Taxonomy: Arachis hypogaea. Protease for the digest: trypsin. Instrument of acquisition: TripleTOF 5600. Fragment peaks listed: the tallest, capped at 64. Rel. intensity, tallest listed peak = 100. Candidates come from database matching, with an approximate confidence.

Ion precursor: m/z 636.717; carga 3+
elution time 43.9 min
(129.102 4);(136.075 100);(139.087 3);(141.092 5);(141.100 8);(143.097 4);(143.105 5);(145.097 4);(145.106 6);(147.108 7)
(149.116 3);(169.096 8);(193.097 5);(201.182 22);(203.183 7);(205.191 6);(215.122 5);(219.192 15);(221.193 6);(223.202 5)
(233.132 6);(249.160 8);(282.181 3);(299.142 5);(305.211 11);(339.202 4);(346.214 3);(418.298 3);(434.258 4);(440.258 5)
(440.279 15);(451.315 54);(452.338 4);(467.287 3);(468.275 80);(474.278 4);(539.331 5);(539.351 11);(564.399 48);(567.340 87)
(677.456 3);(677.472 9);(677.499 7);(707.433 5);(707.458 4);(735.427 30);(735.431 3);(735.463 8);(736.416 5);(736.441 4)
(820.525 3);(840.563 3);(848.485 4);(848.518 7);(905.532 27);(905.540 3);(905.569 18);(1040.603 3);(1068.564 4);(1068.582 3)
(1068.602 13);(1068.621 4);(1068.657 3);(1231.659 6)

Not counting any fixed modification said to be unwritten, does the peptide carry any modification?
Yes, it is modified: an iTRAQ 8-plex tag on the N-terminus and an iTRAQ 8-plex tag on K11.

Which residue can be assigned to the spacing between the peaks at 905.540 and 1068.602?
Measured gap 163.062 versus residue mass 163.063: a match to tyrosine (Y).

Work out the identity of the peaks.
mz,ion
451.315,y1 +K[iTRAQ8plex]
564.399,y2 +L
677.499,y3 +I
840.563,y4 +Y
468.275,b1 +[iTRAQ8plex]-Y
567.340,b2 +V
735.431,b4 +PA
848.518,b5 +I
905.540,b6 +G
1068.602,b7 +Y
1231.659,b8 +Y
440.279,a1
539.351,a2
820.525,a5
1040.603,a7
169.096,internal PA
282.181,internal PAI
339.202,internal PAIG
136.075,imm. Y
305.211,cleaved tag

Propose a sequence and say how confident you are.
- [iTRAQ8plex]-YVPAIGYYILK[iTRAQ8plex], secure, 99%

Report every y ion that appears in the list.
y1, y2, y3 and y4.

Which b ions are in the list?
b1, b2, b4, b5, b6, b7 and b8.

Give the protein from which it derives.
Carboxypeptidase (Ahy_B04g070117, A0A444ZEZ9), residues 180 to 190; it is shared, with other genes numbering 1.